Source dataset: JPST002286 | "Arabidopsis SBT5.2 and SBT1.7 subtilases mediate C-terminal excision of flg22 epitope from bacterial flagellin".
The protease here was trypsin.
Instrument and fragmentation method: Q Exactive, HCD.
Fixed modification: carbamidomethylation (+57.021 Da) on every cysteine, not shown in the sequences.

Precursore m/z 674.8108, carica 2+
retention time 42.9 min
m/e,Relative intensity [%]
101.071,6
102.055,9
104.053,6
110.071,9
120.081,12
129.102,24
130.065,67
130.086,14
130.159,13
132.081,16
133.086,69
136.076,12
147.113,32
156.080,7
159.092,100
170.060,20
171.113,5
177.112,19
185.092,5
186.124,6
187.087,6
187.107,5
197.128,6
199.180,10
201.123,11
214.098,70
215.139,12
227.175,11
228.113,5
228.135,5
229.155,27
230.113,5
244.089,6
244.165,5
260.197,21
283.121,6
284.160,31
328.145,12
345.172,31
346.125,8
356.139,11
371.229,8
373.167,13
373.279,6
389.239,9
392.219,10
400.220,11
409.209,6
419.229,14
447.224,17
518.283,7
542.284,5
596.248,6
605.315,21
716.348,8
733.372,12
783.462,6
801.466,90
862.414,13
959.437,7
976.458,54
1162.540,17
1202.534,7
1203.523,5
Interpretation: WWNEQSEEIK
Posterior probability: 99%
Lower-ranked matches: none in contention
Elemental formula: C61H85N15O20; Precursor error: -1.8 ppm; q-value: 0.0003; Observed mass: 1347.607 Da
Assigned peaks: 101.071 = immonium Q; 102.055 = immonium E; 129.102 = y1-H2O; 130.086 = y1-NH3; 147.113 = y1; 159.092 = immonium W; 260.197 = y2; 345.172 = a2; 346.125 = internal SEE; 371.229 = y3-H2O; 373.167 = b2; 389.239 = y3; 518.283 = y4; 605.315 = y5; 716.348 = y6-NH3; 733.372 = y6; 862.414 = y7; 959.437 = y8-NH3; 976.458 = y8; 1162.540 = y9